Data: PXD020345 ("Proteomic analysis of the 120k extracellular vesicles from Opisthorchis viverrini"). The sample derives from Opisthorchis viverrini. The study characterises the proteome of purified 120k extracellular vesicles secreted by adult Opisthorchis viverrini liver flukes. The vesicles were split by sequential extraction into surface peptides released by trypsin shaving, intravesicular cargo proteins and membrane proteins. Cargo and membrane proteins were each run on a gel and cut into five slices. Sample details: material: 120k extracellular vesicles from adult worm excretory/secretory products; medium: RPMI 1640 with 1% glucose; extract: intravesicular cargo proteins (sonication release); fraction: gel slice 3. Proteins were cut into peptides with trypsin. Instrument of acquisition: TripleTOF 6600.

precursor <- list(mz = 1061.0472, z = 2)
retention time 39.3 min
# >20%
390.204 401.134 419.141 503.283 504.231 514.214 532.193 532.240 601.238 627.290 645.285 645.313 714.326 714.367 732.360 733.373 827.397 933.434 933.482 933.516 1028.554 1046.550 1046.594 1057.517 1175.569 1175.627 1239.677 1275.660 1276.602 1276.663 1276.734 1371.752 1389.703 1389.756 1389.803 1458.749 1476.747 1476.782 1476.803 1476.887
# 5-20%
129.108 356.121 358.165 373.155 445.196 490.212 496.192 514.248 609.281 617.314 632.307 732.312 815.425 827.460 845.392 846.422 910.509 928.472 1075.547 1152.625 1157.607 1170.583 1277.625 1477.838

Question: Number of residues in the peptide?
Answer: 19 residues long.

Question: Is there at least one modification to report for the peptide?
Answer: Negative.

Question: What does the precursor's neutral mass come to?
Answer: First m/z − 1.00728, then × 2: 2120.080 Da.

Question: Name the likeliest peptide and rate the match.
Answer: SSDELLSLTELSLTELQDK
Match confidence: 99%

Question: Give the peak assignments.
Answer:
  358.165 internal DEL
  390.204 y3
  401.134 b4-18
  419.141 b4
  445.196 internal SDEL
  503.283 y4
  504.231 a5
  514.214 b5-18
  532.240 b5
  617.314 a6
  627.290 b6-18
  632.307 y5
  645.313 b6
  714.326 b7-18
  732.360 b7
  733.373 y6
  827.397 b8-18
  845.392 b8
  928.472 b9-18
  933.482 y8
  1028.554 y9-18
  1046.594 y9
  1057.517 b10-18
  1075.547 b10
  1157.607 y10-18
  1170.583 b11-18
  1175.627 y10
  1275.660 b12
  1276.663 y11
  1371.752 y12-18
  1389.756 y12
  1458.749 y13-18
  1476.782 y13

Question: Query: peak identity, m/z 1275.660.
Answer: m/z 1275.660 is due to b12, that is, the first 12 residues (SSDELLSLTELS), charge 1+.

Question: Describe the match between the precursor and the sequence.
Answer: Referenced to the computed m/z of 1061.0441, the error is +2.9 ppm.